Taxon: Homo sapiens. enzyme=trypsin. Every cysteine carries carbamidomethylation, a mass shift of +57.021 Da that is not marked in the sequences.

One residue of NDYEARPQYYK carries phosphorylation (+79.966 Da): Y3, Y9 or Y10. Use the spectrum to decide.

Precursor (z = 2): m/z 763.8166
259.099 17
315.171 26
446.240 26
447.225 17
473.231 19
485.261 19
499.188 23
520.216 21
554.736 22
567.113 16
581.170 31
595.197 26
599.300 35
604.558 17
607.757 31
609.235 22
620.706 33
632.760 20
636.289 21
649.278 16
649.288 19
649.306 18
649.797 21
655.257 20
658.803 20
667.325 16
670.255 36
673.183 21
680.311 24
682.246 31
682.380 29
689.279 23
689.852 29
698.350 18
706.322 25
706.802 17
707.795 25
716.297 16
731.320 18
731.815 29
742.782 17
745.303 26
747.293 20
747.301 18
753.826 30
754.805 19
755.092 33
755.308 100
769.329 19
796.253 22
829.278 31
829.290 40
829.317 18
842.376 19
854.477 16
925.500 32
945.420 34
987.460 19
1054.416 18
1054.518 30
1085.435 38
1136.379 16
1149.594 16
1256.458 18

The observation of b6 at 829.290, y7 at 925.500 and y8 at 1054.518 is consistent with Y3 and inconsistent with Y9. Localization to Y3 is in line with b6 at 829.290, y7 at 925.500 and y8 at 1054.518; localization to Y10 is not. Site = Y3; peptide = NDY[+79.9663]EARPQYYK.

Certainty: 90%
Labelled peaks:
ion	m/z
precursor-NH3^2	755.308
b6	829.290
y7	925.500
b10-NH3^2	682.246
y8	1054.518
b9^2	609.235
b5	673.183
y3	473.231
precursor-H2O^2	754.805
y9^2	649.288
b8	1054.416
y5	698.350
y10^2	706.802